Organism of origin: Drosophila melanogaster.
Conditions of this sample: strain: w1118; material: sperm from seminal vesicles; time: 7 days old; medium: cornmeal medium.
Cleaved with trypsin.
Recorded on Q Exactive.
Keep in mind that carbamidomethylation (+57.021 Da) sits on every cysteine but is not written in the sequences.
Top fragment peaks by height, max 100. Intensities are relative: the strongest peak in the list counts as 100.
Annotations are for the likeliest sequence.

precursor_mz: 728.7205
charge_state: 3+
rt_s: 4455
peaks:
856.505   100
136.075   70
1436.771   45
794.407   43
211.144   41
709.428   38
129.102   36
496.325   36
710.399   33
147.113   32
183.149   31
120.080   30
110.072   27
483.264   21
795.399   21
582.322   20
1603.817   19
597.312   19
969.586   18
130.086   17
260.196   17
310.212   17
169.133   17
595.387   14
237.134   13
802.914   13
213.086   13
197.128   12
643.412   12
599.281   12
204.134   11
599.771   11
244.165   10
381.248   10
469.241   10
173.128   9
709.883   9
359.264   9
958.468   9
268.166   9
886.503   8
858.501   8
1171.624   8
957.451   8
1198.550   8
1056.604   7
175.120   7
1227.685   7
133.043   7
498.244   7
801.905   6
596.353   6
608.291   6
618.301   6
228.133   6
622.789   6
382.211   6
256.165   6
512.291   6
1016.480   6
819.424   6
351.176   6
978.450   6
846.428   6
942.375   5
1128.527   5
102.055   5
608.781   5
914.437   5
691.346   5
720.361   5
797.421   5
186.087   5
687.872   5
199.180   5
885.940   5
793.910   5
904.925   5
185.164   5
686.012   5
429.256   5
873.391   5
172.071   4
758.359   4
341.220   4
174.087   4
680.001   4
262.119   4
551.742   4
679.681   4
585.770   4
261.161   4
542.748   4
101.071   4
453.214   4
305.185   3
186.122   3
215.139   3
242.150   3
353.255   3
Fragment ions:
147.11	y1 +K
260.20	y2 +L
359.26	y3 +V
496.33	y4 +H
595.39	y5 +V
709.43	y6 +N
856.51	y7 +F
969.59	y8 +L
1056.60	y9 +S
1227.69	y11 +GN
801.91	y14²⁺ +PDY
211.14	b2 +LP
310.21	b3 +V
381.25	b4 +A
582.32	b6 +NS
794.41	b8 +PD
957.45	b9 +Y
1128.53	b11 +GN
129.10	y1-H2O
130.09	y1-NH3
1198.55	b12-NH3
904.93	b17-NH3²⁺
183.15	a2
353.26	a4
169.13	int PV-CO
172.07	int GN
186.09	int AN
197.13	int PV
213.09	int PD
237.13	int VH
261.16	int LF
262.12	int FN
268.17	int PVA
351.18	int NVH
469.24	int PVANS
498.24	int FNVH
110.07	imm. H
120.08	imm. F
136.08	imm. Y
Candidate peptides:
1. LPVANSPDYGNSLFNVHVLK 99%
Modified residues: none
Precursor mass error: +1.0 ppm
Bonds covered: 15 of 19
Precursor neutral mass: 2183.140 Da